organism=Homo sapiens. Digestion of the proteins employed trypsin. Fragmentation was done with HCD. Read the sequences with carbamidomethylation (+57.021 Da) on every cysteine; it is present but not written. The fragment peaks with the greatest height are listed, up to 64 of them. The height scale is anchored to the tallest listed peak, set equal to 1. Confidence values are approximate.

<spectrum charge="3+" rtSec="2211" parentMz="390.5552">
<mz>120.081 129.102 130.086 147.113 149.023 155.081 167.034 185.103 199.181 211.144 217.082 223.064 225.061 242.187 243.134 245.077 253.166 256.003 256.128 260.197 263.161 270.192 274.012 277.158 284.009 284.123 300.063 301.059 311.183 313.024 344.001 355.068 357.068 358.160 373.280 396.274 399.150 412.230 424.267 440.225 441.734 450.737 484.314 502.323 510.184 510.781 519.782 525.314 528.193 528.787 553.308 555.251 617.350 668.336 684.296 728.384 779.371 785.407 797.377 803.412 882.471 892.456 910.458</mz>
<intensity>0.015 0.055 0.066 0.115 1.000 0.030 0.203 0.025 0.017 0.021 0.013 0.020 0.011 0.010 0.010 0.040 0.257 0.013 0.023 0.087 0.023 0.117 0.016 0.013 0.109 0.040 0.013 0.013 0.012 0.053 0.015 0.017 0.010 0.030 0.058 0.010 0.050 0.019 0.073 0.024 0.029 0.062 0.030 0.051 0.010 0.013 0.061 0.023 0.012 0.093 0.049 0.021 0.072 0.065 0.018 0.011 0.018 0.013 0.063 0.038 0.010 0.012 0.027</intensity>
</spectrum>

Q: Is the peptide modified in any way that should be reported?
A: Negative.

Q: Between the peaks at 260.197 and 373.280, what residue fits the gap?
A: Observed 113.083, residue mass 113.084, matched to leucine or isoleucine (L/I).

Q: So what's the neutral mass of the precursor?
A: 1168.644 Da, obtained as 3 × (m/z − 1.00728).

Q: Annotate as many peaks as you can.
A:
129.10,y1-H2O
130.09,y1-NH3
147.11,y1
155.08,int. PG
217.08,int. ED-CO
242.19,y2-H2O
243.13,int. EL
245.08,int. ED
253.17,b2-NH3
260.20,y2
270.19,b2
277.16,b5^2+
284.12,int. PGE
311.18,int. RPG
358.16,int. DEL
373.28,y3
396.27,a4
399.15,int. PGED
424.27,b4
440.23,int. RPGE
441.73,y8-H2O^2+
450.74,y8^2+
484.31,y4-H2O
502.32,y4
519.78,y9-H2O^2+
525.31,a5
528.19,int. PGEDE
528.79,y9^2+
553.31,b5
617.35,y5
668.34,b6
728.38,y6-H2O
779.37,b7-H2O
785.41,y7-H2O
797.38,b7
803.41,y7
882.47,a8
892.46,b8-H2O
910.46,b8

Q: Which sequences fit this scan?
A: IRPGEDELLK
Match probability: 99%

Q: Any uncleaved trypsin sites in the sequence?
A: No site was missed.

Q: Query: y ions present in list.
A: y1, y2, y3, y4, y5, y7, y8 and y9.

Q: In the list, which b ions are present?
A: b2, b4, b5, b6, b7 and b8.

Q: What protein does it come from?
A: Mediator of RNA polymerase II transcription subunit 12 (MED12, Q93074), residues 265 to 274.